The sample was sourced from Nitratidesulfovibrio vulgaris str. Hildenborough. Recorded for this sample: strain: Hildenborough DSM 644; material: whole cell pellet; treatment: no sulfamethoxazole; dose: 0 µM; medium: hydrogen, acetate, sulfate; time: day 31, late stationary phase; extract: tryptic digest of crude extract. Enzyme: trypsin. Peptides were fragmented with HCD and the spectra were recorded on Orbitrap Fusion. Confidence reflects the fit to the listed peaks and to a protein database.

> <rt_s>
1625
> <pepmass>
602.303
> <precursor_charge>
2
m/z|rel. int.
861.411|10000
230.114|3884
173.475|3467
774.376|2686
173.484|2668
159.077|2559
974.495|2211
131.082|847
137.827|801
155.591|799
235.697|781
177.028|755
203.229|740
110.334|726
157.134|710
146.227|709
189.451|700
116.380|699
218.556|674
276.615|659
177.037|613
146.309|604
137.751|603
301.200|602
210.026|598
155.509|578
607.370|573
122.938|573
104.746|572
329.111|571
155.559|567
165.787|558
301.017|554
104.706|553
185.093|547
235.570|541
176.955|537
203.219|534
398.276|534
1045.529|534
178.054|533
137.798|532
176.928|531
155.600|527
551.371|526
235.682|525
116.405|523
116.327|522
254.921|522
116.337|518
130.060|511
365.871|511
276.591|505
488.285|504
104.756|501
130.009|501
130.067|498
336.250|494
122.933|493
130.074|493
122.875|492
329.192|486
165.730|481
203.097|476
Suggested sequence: SAALSGNDELAR
Posterior probability: 0.90
Lower-ranked matches: none close
Chemical formula: C48H82N16O20
Backbone bonds with an ion: 5 of 11
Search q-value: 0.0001
Taxon: Nitratidesulfovibrio vulgaris
Residues the ladder does not order: S1-A2, G6-D8, E9-R12
Peak identities: 488.285 is y4+, 774.376 is y7+, 861.411 is y8+, 974.495 is y9+, 1045.529 is y10+, 159.077 is b2+, 230.114 is b3+, 131.082 is a2+